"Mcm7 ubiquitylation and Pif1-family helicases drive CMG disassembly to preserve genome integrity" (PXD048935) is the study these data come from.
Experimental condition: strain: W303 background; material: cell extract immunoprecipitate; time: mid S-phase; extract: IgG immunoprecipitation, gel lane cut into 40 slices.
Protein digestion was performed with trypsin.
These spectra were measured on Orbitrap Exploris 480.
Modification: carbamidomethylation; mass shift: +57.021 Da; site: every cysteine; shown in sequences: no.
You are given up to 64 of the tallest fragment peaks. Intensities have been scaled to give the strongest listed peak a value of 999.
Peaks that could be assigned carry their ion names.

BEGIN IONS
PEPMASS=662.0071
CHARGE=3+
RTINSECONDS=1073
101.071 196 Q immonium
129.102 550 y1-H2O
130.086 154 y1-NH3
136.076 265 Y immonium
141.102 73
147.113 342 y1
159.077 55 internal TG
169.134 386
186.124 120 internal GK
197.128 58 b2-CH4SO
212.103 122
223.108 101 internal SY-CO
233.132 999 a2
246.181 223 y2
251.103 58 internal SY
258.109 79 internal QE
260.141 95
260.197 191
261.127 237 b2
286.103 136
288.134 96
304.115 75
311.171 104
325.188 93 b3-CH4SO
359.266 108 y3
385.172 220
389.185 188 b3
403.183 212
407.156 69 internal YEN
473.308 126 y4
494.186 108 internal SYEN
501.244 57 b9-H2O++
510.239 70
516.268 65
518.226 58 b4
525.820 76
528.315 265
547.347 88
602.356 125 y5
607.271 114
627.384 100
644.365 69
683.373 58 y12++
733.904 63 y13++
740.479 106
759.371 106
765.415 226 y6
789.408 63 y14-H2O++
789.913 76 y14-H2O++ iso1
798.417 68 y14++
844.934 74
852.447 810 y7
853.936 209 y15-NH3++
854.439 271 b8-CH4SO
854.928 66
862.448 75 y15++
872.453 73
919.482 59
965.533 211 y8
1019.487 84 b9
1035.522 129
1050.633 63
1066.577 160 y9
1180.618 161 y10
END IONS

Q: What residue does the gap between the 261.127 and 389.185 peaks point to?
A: The spacing of 128.058 matches glutamine (Q), whose residue mass is 128.059.

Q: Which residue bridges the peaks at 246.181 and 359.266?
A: A residue mass of 113.084, that of leucine or isoleucine (L/I), matches the observed gap of 113.085.

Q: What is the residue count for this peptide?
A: A total of 17 residues.

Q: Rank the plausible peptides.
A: M[Oxidation]LQETGKNTLSYENIVK - 99%

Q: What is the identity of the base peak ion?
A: The ion observed at m/z 233.132 is a2. It represents the first 2 residues (ML), charge 1+, minus CO.

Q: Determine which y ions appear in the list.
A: y1, y2, y3, y4, y5, y6, y7, y8, y9, y10, y12, y13, y14 and y15.

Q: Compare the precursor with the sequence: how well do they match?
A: The theoretical value, m/z 662.0067, yields a relative error of +0.6 ppm.

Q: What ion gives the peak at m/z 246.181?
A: The signal at m/z 246.181 is annotated y2: the last 2 residues (VK), charge 1+.